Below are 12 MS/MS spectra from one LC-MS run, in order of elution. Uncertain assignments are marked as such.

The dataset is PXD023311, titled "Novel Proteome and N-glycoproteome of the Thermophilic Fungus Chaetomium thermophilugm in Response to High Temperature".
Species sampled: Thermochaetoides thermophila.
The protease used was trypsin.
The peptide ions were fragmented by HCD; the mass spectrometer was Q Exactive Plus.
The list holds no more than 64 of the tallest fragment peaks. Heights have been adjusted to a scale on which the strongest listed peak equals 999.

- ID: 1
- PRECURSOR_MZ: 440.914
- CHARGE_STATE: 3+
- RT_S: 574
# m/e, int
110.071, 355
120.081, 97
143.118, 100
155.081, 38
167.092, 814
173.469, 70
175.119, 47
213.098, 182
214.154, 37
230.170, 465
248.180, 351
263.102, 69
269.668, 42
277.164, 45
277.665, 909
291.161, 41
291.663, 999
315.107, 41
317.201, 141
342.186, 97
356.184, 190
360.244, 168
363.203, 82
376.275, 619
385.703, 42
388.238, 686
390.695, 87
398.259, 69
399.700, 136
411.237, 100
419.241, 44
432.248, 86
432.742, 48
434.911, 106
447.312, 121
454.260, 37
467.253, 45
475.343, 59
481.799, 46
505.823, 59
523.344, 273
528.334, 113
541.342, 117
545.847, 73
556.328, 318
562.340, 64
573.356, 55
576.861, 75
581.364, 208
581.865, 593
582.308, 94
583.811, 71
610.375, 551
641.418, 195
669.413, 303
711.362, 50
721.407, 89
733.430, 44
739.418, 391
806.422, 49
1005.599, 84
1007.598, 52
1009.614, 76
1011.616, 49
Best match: [+229.1629]-SAH[+57.0215]ESFK[+229.1629] (0.90)
Molecular formula: C53[13C]8H95N13[15N]2O17
Order taken from the database: none
Interpreted peaks: 376.28: y1; 523.34: y2; 610.38: y3; 739.42: y4; 467.25: y5++; 317.20: b1; 388.24: b2; 291.66: b3++; 711.36: b4; 356.18: b4++; 399.70: b5++; 721.41: y4-H2O; 390.70: b5-H2O++; 360.24: a2; 434.91: prec-H2O+++; 110.07: H immonium; 120.08: F immonium; 230.17: intact tag

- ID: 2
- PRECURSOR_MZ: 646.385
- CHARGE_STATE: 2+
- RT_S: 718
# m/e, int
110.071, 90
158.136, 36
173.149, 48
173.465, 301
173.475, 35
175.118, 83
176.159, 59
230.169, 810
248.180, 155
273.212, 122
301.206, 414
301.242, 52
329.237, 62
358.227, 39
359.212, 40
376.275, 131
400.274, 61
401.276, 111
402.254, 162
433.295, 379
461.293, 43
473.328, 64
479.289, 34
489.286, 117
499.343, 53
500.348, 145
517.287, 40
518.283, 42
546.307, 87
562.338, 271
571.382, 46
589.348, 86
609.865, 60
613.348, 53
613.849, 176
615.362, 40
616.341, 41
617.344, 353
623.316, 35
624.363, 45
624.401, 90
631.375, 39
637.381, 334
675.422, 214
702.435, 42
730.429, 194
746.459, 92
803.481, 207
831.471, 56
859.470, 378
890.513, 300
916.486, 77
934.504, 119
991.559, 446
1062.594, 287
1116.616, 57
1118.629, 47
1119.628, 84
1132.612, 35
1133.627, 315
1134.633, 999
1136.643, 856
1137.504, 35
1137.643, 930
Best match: [+229.1629]-ATSGAIEGK[+229.1629] (0.99)
Molecular formula: C50[13C]8H100N12[15N]2O18
Order taken from the database: none
Interpreted peaks: 376.28: y1; 433.30: y2; 562.34: y3; 675.42: y4; 746.46: y5; 803.48: y6; 890.51: y7; 991.56: y8; 301.21: b1; 402.25: b2; 489.29: b3; 546.31: b4; 617.34: b5; 730.43: b6; 859.47: b7; 916.49: b8; 273.21: a1; 461.29: a3; 589.35: a5; 702.44: a6; 831.47: a7; 637.38: prec-H2O++; 230.17: intact tag

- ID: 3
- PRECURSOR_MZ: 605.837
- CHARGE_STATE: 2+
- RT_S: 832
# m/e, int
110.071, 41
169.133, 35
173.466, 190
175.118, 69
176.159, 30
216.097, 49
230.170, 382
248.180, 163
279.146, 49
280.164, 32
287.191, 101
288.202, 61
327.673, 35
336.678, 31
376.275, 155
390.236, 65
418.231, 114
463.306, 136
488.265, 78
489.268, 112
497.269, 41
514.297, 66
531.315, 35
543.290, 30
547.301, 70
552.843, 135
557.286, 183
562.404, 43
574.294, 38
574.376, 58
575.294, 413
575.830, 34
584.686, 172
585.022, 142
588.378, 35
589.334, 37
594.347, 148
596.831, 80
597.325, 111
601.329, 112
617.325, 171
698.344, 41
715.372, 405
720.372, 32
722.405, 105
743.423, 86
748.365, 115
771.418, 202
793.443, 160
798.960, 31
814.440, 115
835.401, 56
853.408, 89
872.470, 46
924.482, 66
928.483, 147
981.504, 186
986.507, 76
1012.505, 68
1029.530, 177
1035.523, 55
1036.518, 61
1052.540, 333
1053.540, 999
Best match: [+229.1629]-GMAQMSK[+229.1629] (0.99)
Molecular formula: C45[13C]8H93N11[15N]2O14S2
Order taken from the database: none
Interpreted peaks: 376.28: y1; 463.31: y2; 594.35: y3; 722.41: y4; 793.44: y5; 924.48: y6; 287.19: b1; 418.23: b2; 489.27: b3; 617.33: b4; 748.37: b5; 835.40: b6; 390.24: a2; 589.33: a4; 720.37: a5; 596.83: prec-H2O++; 597.33: prec-NH3++; 230.17: intact tag

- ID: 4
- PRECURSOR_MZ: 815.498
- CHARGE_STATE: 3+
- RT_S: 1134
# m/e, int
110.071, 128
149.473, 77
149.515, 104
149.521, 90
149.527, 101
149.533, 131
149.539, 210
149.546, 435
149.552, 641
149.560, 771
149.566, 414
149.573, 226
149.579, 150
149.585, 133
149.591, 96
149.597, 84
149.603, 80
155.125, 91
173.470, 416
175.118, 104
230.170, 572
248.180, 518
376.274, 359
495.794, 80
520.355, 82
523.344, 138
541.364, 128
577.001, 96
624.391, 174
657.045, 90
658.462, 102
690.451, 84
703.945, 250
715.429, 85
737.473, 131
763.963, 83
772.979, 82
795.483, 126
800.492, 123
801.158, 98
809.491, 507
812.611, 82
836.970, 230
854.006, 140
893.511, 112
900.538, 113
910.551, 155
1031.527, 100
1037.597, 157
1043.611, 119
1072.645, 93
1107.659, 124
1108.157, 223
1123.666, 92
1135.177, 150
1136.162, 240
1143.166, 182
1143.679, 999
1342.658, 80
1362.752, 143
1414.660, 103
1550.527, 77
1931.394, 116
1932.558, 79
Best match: [+229.1629]-AK[+229.1629]LPGRPVEHYLTFK[+229.1629] as its M+1 isotope (0.99)
Molecular formula: C107[13C]12H190N25[15N]3O26
Order taken from the database: A1-K2, P4-R6, P7-E9
Interpreted peaks: 376.27: y1; 523.34: y2; 624.39: y3; 737.47: y4; 900.54: y5; 1037.60: y6; 1362.75: y9; 836.97: y12++; 893.51: y13++; 658.46: b2; 541.36: b6++; 703.95: b9++; 854.01: b11++; 910.55: b12++; 763.96: b10-NH3++; 809.49: prec-NH3+++; 110.07: H immonium; 230.17: intact tag

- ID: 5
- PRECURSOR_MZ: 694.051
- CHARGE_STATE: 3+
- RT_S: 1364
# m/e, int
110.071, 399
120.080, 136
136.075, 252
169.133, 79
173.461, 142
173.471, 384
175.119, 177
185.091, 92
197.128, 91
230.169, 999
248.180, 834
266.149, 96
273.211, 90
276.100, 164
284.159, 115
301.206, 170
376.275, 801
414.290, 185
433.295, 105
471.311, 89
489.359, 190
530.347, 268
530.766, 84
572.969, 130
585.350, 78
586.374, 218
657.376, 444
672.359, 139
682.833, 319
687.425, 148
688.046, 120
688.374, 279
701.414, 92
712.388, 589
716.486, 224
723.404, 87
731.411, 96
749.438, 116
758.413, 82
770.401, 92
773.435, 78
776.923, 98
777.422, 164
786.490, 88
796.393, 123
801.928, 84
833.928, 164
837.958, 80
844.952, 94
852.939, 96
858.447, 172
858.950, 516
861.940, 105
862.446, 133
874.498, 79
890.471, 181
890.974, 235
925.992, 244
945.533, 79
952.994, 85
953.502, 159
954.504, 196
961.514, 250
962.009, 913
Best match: [+229.1629]-ALQDSNIAQGDNLIK[+229.1629] with a sodium ion in place of a proton (+21.982 Da) (unlocalised) (0.90)
Interpreted peaks: 376.28: y1; 489.36: y2; 716.49: y4; 712.39: y11++; 833.93: y13++; 890.47: y14++; 301.21: b1; 414.29: b2; 657.38: b4; 858.45: b6; 954.50: b7-NH3; 273.21: a1; 688.05: prec-H2O+++; 688.37: prec-NH3+++; 230.17: intact tag; 890.97: y14++ 13C

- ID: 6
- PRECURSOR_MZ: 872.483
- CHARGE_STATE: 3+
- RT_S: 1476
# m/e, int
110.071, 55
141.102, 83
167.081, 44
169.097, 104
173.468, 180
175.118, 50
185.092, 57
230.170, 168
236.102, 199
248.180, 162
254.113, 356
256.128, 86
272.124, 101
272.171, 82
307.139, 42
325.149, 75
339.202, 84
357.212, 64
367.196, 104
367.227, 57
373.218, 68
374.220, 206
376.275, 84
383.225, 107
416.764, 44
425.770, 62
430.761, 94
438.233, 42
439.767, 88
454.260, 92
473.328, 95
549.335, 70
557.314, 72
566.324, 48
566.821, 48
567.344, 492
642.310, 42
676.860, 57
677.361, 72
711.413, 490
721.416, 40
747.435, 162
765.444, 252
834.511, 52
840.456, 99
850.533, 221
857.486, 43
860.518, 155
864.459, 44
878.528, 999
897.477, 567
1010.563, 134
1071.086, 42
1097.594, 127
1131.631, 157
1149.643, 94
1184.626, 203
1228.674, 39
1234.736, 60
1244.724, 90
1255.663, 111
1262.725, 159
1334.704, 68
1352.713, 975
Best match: [+229.1629]-HSLPTIPSSIPASSLGEPLQTPR as its M+1 isotope (0.99)
Molecular formula: C113[13C]4H193N30[15N]O36
Order taken from the database: P4-T5, P7-S9, P18-Q20
Interpreted peaks: 175.12: y1; 272.17: y2; 373.22: y3; 711.41: y6; 840.46: y7; 897.48: y8; 1010.56: y9; 1097.59: y10; 1184.63: y11; 1255.66: y12; 1352.71: y13; 676.86: y13++; 367.23: b1; 454.26: b2; 567.34: b3; 765.44: b5; 383.23: b5++; 878.53: b6; 439.77: b6++; 1149.64: b9; 1262.73: b10; 1334.70: y13-H2O; 549.34: b3-H2O; 747.44: b5-H2O; 374.22: b5-H2O++; 860.52: b6-H2O; 430.76: b6-H2O++; 1131.63: b9-H2O; 566.32: b9-H2O++; 1244.72: b10-H2O; 850.53: a6; 1234.74: a10; 141.10: internal PA-CO; 167.08: internal PS-H2O; 169.10: internal PA; 185.09: internal PS; 254.11: internal PSS-H2O; 256.13: internal PAS; 272.12: internal PSS; 339.20: internal PLQ; 110.07: H immonium; 230.17: intact tag; 566.82: b9-H2O++ 13C; 677.36: y13++ 13C

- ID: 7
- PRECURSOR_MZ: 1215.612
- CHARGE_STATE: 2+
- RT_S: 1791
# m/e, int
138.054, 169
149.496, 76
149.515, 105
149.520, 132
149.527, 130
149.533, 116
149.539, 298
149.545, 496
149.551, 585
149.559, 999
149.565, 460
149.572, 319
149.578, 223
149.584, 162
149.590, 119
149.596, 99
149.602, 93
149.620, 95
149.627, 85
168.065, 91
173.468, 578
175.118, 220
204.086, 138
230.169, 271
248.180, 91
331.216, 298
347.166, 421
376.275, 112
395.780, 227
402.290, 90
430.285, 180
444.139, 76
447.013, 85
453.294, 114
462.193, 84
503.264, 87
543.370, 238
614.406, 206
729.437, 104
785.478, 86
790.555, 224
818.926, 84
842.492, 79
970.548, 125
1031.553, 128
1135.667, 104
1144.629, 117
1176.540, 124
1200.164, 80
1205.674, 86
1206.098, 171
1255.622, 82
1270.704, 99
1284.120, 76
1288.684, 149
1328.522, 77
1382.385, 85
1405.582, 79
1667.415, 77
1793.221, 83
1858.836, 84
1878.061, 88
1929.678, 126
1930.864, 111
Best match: [+229.1629]-TVLAGNGGAGPEGWC[+57.0215]VLVDGDR as its M+1 isotope (0.99)
Molecular formula: C101[13C]4H166N29[15N]O34S
Order taken from the database: G5-G7, G8-A9, G10-E12, G13-V18, G20-D21
Interpreted peaks: 175.12: y1; 347.17: y3; 462.19: y4; 1176.54: y10; 331.22: b1; 430.29: b2; 543.37: b3; 614.41: b4; 842.49: b7; 970.55: b9; 402.29: a2; 1206.10: prec-H2O++; 230.17: intact tag

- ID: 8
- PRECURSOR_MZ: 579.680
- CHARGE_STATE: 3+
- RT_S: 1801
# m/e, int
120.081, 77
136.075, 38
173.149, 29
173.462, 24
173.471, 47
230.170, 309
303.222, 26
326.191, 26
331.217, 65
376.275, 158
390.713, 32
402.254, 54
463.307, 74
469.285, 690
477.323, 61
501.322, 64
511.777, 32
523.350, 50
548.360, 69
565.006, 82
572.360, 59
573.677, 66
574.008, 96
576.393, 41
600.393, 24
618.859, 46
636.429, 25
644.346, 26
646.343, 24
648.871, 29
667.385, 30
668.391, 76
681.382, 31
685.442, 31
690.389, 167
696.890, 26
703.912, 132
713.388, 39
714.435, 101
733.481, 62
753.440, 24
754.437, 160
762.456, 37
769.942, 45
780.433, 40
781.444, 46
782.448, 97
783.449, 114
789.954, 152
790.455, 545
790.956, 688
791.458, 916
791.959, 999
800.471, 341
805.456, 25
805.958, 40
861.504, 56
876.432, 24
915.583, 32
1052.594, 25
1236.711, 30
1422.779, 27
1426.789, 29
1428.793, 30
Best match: unidentified

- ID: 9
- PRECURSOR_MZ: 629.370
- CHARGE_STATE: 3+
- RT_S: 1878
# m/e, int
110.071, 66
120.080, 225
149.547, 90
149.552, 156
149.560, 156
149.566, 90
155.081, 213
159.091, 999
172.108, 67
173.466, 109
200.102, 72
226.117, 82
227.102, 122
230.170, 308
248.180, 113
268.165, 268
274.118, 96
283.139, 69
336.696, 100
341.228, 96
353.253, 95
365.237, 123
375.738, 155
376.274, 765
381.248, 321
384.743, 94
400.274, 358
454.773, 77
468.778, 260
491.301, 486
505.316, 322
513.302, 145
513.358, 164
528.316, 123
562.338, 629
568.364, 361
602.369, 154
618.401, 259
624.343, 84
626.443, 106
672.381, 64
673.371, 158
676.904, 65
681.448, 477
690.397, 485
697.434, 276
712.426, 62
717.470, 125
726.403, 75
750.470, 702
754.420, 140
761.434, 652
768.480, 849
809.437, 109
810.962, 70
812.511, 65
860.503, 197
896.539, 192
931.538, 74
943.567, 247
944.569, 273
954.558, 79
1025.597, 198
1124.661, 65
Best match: [+229.1629]-AVPAISWAVAQADK[+229.1629] as its M+1 isotope (0.99)
Molecular formula: C81[13C]8H143N19[15N]2O23
Order taken from the database: A1-V2, P3-A4
Interpreted peaks: 376.27: y1; 491.30: y2; 562.34: y3; 690.40: y4; 761.43: y5; 860.50: y6; 931.54: y7; 400.27: b2; 568.36: b4; 681.45: b5; 768.48: b6; 954.56: b7; 1025.60: b8; 1124.66: b9; 672.38: y4-H2O; 673.37: y4-NH3; 336.70: y4-H2O++; 750.47: b6-H2O; 172.11: internal AQ-CO; 200.10: internal AQ; 268.17: internal VPA; 274.12: internal SW; 381.25: internal VPAI; 159.09: W immonium; 230.17: intact tag

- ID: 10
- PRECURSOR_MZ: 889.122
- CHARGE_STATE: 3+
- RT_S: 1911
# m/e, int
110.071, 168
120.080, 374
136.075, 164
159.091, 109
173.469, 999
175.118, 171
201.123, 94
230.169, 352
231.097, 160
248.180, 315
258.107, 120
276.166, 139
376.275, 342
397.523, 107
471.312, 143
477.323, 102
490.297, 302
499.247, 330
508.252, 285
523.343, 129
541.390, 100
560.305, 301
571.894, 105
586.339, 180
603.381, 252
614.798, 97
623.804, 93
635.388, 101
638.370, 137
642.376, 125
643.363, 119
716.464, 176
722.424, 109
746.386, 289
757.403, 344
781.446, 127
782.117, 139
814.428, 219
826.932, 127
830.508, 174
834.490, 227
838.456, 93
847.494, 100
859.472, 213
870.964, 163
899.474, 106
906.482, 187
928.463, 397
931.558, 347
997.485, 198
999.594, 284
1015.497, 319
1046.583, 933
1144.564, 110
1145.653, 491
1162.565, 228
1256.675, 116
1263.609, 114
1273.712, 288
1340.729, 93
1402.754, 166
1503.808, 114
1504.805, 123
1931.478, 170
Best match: [+229.1629]-VAAN[+0.9840]GNGNSFTEQVDTNIITLTR (0.95)
Molecular formula: C110[13C]4H186N31[15N]O41
Order taken from the database: V1-A3, T20-L21
Interpreted peaks: 175.12: y1; 276.17: y2; 490.30: y4; 603.38: y5; 716.46: y6; 830.51: y7; 931.56: y8; 1046.58: y9; 1145.65: y10; 1273.71: y11; 1402.75: y12; 1503.81: y13; 471.31: b3; 586.34: b4; 643.36: b5; 757.40: b6; 814.43: b7; 928.46: b8; 1015.50: b9; 1162.57: b10; 1263.61: b11; 1256.68: y11-NH3; 997.49: b9-H2O; 1144.56: b10-H2O; 231.10: internal TE; 258.11: internal EQ; 120.08: F immonium; 230.17: intact tag; 1504.81: y13 13C

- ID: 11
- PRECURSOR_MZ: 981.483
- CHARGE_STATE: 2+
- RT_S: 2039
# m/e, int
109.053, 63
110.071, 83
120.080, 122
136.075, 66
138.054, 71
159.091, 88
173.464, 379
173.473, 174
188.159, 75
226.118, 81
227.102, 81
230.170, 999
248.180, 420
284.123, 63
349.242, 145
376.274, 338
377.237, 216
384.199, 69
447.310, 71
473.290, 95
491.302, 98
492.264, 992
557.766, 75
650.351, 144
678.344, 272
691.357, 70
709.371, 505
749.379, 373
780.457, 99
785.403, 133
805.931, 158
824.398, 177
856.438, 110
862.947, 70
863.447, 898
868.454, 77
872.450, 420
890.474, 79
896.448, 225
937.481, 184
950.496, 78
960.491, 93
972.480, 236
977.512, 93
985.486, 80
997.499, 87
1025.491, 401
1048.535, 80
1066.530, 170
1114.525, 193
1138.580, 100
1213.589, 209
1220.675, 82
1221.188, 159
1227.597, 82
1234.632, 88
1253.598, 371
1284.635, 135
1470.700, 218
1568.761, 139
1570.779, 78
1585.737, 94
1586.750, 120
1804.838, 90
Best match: [+229.1629]-FDWAFEIDK[+229.1629]DW[+31.9898] (0.90)
Molecular formula: C88[13C]8H130N16[15N]2O26
Order taken from the database: none
Interpreted peaks: 709.37: y3; 824.40: y4; 937.48: y5; 1066.53: y6; 1213.59: y7; 1284.64: y8; 1470.70: y9; 1585.74: y10; 377.24: b1; 492.26: b2; 678.34: b3; 749.38: b4; 896.45: b5; 1025.49: b6; 1138.58: b7; 1253.60: b8; 805.93: b9++; 863.45: b10++; 691.36: y3-H2O; 349.24: a1; 650.35: a3; 868.45: a5; 997.50: a6; 972.48: prec-H2O++; 473.29: internal DK[+229.1629]; 120.08: F immonium; 159.09: W immonium; 230.17: intact tag; 1586.75: y10 13C

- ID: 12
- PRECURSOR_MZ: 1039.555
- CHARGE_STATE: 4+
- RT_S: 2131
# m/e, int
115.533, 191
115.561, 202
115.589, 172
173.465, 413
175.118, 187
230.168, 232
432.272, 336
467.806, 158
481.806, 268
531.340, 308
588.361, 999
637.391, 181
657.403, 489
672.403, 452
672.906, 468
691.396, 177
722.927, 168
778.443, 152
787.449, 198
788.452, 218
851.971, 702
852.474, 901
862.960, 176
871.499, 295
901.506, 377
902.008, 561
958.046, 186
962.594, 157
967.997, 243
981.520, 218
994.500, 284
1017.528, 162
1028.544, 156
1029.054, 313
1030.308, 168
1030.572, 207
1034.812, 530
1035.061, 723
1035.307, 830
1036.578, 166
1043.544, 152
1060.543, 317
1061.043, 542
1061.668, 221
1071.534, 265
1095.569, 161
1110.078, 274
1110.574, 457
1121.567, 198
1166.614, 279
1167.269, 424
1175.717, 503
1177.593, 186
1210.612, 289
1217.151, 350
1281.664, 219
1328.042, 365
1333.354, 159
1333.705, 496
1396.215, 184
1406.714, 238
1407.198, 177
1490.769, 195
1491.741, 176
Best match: [+229.1629]-K[+229.1629]FEVVNPATEEVIVSVC[+57.0215]EATEK[+229.1629]DVDVAVAAAR + a sodium ion in place of a proton (+21.982 Da) (site open) (0.40)
Interpreted peaks: 175.12: y1; 657.40: y7; 871.50: y9; 1071.53: y18++; 1490.77: y26++; 432.27: b3++; 962.59: b4; 481.81: b4++; 1061.67: b5; 531.34: b5++; 1175.72: b6; 588.36: b6++; 672.40: b8++; 722.93: b9++; 787.45: b10++; 851.97: b11++; 901.51: b12++; 958.05: b13++; 1406.71: b21++; 1095.57: b23+++; 778.44: b10-H2O++; 1035.06: prec-H2O++++; 1035.31: prec-NH3++++; 230.17: intact tag; 672.91: b8++ 13C; 852.47: b11++ 13C; 902.01: b12++ 13C